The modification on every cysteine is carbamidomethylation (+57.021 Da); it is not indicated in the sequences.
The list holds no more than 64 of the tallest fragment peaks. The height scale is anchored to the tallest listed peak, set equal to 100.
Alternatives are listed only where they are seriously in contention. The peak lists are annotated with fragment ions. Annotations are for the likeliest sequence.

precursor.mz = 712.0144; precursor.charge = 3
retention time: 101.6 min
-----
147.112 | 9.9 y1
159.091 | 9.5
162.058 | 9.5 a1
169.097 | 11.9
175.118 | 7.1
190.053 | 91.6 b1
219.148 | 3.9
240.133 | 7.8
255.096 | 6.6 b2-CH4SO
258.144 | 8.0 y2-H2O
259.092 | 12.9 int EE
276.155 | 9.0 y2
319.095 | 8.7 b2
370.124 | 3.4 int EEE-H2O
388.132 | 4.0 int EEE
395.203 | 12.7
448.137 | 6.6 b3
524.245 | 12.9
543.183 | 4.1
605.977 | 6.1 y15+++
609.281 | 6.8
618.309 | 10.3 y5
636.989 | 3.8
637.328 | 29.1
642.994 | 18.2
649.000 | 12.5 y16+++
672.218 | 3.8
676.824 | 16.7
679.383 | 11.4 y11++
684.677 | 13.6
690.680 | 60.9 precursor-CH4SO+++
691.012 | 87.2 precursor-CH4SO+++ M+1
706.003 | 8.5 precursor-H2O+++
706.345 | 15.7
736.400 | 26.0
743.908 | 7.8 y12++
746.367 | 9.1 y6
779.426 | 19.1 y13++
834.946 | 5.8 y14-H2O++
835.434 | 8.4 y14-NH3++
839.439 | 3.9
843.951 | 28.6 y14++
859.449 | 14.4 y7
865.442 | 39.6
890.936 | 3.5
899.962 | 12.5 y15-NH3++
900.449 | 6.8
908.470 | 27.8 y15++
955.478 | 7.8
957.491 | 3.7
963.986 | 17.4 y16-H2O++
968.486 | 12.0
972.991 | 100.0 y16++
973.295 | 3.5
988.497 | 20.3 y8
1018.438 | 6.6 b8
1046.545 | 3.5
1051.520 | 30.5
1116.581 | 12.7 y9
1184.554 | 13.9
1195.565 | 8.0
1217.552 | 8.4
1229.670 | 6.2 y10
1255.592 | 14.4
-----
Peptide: (ac)-M(ox)EEEAEKLKELQNEVEK
Probability: 0.99
PTMs: acetylation on the N-terminus and oxidation on M1 | Elemental formula: C89H148N22O36S | Error: +3.1 ppm | Intensity explained: 65% | Residues whose order the peaks leave open: N13-V15

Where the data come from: The sample comes from Homo sapiens. The sample: strain: HEK293T; material: cells. Fragmentation by HCD.